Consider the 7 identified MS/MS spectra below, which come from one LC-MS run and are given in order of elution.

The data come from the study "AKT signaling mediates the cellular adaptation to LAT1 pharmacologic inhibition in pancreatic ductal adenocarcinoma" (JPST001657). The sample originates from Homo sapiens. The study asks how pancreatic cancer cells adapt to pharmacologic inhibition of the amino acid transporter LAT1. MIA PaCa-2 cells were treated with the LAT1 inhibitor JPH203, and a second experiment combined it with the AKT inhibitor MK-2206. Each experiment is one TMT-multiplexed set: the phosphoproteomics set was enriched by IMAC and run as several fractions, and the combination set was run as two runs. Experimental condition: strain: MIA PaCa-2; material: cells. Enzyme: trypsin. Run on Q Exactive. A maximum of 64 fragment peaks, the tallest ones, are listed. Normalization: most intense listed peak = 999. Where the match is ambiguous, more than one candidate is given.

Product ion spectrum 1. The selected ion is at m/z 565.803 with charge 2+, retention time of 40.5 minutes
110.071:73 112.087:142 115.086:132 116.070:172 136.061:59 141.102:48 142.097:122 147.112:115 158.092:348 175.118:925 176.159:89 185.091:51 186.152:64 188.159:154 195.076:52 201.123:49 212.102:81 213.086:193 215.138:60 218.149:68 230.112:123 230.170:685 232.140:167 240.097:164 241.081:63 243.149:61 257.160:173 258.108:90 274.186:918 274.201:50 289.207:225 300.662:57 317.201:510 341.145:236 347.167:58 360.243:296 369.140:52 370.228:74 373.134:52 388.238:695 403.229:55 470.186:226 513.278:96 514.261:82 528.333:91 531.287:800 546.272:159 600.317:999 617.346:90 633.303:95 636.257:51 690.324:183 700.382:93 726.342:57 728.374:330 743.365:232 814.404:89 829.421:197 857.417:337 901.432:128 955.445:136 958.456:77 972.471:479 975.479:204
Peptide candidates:
#1 (+229.16)-SAPDQEVR: firm, 99%
Bonds covered: 6 of 7
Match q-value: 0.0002
Protein: ADP-ribosylation factor-like protein 3 (ARL3, P36405)
Protein's organism: Homo sapiens
Assignments: {"y1 +R": 175.118, "y2 +V": 274.186, "y3 +E": 403.229, "y4 +Q": 531.287, "y6 +PD": 743.365, "y7 +A": 814.404, "b1 +(+229.16)-S": 317.201, "b2 +A": 388.238, "b4 +PD": 600.317, "b5 +Q": 728.374, "b6 +E": 857.417, "y1-NH3": 158.092, "y2-NH3": 257.160, "y4-H2O": 513.278, "y4-NH3": 514.261, "y6-NH3": 726.342, "b2-H2O": 370.228, "a1": 289.207, "a2": 360.243, "a5": 700.382, "a6": 829.421, "PD-CO internal": 185.091, "PD internal": 213.086, "QE-CO internal": 230.112, "QE-H2O internal": 240.097, "QE internal": 258.108, "PDQ internal": 341.145, "DQE internal": 373.134, "PDQE internal": 470.186, "imm. R-NH3": 112.087, "cleaved tag": 230.170}

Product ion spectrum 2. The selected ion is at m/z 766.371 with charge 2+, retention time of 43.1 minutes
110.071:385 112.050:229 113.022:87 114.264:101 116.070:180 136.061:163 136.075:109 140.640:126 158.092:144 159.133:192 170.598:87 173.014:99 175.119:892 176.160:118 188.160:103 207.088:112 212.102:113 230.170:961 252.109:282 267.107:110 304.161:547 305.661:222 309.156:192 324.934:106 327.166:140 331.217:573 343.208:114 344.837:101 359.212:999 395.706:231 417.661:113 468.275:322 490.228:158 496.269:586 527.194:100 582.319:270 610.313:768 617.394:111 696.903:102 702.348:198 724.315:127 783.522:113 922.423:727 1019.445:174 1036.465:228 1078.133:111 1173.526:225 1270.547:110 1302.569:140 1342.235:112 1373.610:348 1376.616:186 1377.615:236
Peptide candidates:
#1 (+229.16)-EHNPTQYEER: firm, 99%
Bonds covered: 5 of 9
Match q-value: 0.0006
Protein: Integrin-linked kinase-associated serine/threonine phosphatase 2C (ILKAP, Q9H0C8)
Protein's organism: Homo sapiens
Assignments: {"y1 +R": 175.119, "y2 +E": 304.161, "y7": 922.423, "y8 +N": 1036.465, "y9 +H": 1173.526, "b1 +(+229.16)-E": 359.212, "b2 +H": 496.269, "b3 +N": 610.313, "y1-NH3": 158.092, "y8-NH3": 1019.445, "b5-H2O 2+": 395.706, "a1": 331.217, "a2": 468.275, "a3": 582.319, "NP internal": 212.102, "HN internal": 252.109, "PTQ-H2O internal": 309.156, "PTQ internal": 327.166, "PTQY internal": 490.228, "imm. H": 110.071, "imm. Y": 136.075, "cleaved tag": 230.170}

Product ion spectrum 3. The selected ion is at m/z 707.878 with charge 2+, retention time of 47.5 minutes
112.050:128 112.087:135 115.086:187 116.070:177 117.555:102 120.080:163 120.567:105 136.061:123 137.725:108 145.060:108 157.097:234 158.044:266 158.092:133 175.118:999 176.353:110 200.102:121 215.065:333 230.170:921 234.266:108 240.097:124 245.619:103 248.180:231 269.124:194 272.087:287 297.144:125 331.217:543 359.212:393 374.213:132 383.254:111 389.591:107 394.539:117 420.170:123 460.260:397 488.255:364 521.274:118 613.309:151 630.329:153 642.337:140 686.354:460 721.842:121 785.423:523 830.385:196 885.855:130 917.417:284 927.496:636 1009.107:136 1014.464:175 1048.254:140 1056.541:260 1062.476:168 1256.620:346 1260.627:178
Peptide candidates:
#1 (+229.16)-EEPTVQQAQR: firm, 99%
Bonds covered: 6 of 9
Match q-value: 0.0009
Protein: Lethal(3)malignant brain tumor-like protein 3 (L3MBTL3, Q96JM7)
Protein's organism: Homo sapiens
Assignments: {"y1 +R": 175.118, "y3 +AQ": 374.213, "y5 +QQ": 630.329, "y8 +PTV": 927.496, "y9 +E": 1056.541, "b1 +(+229.16)-E": 359.212, "b2 +E": 488.255, "b4 +PT": 686.354, "b5 +V": 785.423, "y1-NH3": 158.092, "y5-NH3": 613.309, "a1": 331.217, "a2": 460.260, "QA internal": 200.102, "imm. R-NH3": 112.087, "cleaved tag": 230.170}

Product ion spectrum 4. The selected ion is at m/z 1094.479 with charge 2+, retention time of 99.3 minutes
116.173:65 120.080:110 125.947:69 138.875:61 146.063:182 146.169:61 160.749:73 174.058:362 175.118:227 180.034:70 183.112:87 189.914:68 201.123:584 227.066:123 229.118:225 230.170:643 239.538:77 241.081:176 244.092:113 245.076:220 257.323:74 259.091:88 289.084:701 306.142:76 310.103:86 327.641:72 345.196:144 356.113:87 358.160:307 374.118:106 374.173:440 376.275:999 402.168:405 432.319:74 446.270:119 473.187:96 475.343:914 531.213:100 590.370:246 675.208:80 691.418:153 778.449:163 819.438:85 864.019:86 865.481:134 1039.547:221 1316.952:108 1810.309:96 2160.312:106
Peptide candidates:
#1 (+42.01)-MDIEDEENMSSSSTDVK(+229.16): firm, 99%
Bonds covered: 11 of 16
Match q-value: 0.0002
Protein: Double-stranded RNA-specific editase 1 (ADARB1, P78563)
Protein's organism: Homo sapiens
Assignments: {"y1 +K(+229.16)": 376.275, "y2 +V": 475.343, "y3 +D": 590.370, "y4 +T": 691.418, "y5 +S": 778.449, "y6 +S": 865.481, "y8 +SS": 1039.547, "b1 +(+42.01)-M": 174.058, "b2 +D": 289.084, "b3 +I": 402.168, "b4 +E": 531.213, "a1": 146.063, "a3": 374.173, "DI-CO internal": 201.123, "ED-H2O internal": 227.066, "DI internal": 229.118, "EE-H2O internal": 241.081, "EN internal": 244.092, "ED internal": 245.076, "EE internal": 259.091, "DIE internal": 358.160, "EDE internal": 374.118, "DIED internal": 473.187, "cleaved tag": 230.170}

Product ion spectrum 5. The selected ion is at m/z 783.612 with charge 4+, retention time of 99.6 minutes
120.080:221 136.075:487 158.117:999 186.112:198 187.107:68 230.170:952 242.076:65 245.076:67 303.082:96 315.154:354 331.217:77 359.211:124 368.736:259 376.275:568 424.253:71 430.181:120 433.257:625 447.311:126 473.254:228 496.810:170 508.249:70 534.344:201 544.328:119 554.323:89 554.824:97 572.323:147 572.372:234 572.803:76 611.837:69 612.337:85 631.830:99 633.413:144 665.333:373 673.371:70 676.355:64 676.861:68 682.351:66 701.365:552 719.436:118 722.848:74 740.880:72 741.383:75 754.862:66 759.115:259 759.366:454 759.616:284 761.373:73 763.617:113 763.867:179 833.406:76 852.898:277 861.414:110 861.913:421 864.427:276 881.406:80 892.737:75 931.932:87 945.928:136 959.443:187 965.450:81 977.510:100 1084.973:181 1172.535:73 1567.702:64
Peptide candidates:
#1 (+229.16)-ENVEYIEREES(+79.97)DGEYDEFGRK(+229.16): firm, 99%
Bonds covered: 12 of 20
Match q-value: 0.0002
Protein: Zinc finger Ran-binding domain-containing protein 2 (ZRANB2, O95218)
Protein's organism: Homo sapiens
Assignments: {"y1 +K(+229.16)": 376.275, "y4 2+ +FGR": 368.736, "y5 2+ +E": 433.257, "y9 2+": 665.333, "y10 2+ +D": 722.848, "b1 +(+229.16)-E": 359.211, "b2 +N": 473.254, "b3 +V": 572.323, "b4 +E": 701.365, "b5 +Y": 864.427, "b6 +I": 977.510, "b8 2+ +ER": 631.830, "y3-NH3": 572.372, "y4-NH3": 719.436, "y5-H2O 2+": 424.253, "b12-H3PO4 2+": 852.898, "b13-H3PO4 2+": 881.406, "b14-H3PO4 2+": 945.928, "b16-H3PO4 2+": 1084.973, "a1": 331.217, "a3": 544.328, "a4": 673.371, "prec-H3PO4 4+": 759.115, "DE internal": 245.076, "imm. F": 120.080, "imm. Y": 136.075, "cleaved tag": 230.170, "prec-H3PO4 4+ iso1": 759.366, "prec-H3PO4 4+ iso2": 759.616}

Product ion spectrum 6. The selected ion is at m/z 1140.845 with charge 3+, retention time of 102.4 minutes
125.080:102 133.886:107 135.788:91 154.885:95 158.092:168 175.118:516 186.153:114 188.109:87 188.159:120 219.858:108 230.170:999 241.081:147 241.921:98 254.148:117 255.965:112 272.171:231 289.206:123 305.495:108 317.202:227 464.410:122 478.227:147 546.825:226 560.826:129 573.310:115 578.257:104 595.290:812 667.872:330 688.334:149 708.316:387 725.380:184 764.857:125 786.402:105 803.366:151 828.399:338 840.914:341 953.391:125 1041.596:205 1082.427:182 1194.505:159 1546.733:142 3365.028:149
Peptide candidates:
#1 (+229.16)-SYDK(+229.16)PAVDDDDEGMETLEEDTEESSR: good, 90%
Bonds covered: 9 of 25
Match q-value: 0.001
Protein: Partitioning defective 3 homolog (PARD3, Q8TEW0)
Protein's organism: Homo sapiens
Assignments: {"y1 +R": 175.118, "y4 +ESS": 478.227, "y6 +TE": 708.316, "y10": 1194.505, "b1 +(+229.16)-S": 317.202, "b3 +YD": 595.290, "b6 2+ +K(+229.16)PA": 560.826, "b8 2+ +VD": 667.872, "b9 2+ +D": 725.380, "y1-NH3": 158.092, "a1": 289.206, "cleaved tag": 230.170}

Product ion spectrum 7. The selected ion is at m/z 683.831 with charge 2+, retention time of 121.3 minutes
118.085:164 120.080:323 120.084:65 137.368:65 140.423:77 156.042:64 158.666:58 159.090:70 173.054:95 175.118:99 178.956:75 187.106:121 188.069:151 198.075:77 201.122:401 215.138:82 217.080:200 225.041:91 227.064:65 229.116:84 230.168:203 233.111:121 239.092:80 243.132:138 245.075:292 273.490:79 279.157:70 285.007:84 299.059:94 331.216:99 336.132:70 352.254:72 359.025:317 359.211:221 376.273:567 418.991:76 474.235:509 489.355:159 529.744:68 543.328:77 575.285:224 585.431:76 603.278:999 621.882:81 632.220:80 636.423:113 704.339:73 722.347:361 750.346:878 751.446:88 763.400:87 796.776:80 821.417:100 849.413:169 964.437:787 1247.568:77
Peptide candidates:
#1 (+229.16)-EDEFVDLGDV: firm, 99%
Bonds covered: 8 of 9
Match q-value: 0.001
Protein: Myotubularin-related protein 12 (MTMR12, Q9C0I1)
Protein's organism: Homo sapiens
Assignments: {"y1 +V": 118.085, "y2 +D": 233.111, "b1 +(+229.16)-E": 359.211, "b2 +D": 474.235, "b3 +E": 603.278, "b4 +F": 750.346, "b5 +V": 849.413, "b6 +D": 964.437, "a1": 331.216, "a3": 575.285, "a4": 722.347, "a5": 821.417, "GD internal": 173.054, "DL-CO internal": 201.122, "DE-CO internal": 217.080, "DE-H2O internal": 227.064, "DL internal": 229.116, "DE internal": 245.075, "imm. F": 120.080, "cleaved tag": 230.168}